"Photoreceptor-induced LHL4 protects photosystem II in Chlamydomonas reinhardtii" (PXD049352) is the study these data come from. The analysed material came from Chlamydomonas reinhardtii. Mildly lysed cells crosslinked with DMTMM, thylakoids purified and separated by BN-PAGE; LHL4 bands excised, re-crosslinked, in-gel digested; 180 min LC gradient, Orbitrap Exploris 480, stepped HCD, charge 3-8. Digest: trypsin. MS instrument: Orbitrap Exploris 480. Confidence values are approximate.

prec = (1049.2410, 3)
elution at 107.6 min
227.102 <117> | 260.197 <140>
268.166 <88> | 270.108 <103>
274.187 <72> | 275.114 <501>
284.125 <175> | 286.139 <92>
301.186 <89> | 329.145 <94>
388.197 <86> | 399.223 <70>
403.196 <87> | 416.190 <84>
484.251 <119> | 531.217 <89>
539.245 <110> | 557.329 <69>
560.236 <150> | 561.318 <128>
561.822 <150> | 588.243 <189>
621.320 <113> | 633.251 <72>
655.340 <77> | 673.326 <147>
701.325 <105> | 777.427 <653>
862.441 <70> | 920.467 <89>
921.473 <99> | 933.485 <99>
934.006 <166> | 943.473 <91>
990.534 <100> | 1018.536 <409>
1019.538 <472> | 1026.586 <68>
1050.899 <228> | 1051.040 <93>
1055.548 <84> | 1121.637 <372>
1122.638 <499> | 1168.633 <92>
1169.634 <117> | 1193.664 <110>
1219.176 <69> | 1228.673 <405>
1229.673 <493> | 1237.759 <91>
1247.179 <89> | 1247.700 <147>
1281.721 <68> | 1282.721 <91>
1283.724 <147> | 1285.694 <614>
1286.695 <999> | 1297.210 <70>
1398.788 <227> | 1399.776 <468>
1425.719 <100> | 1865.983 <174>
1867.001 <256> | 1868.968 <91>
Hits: no confident match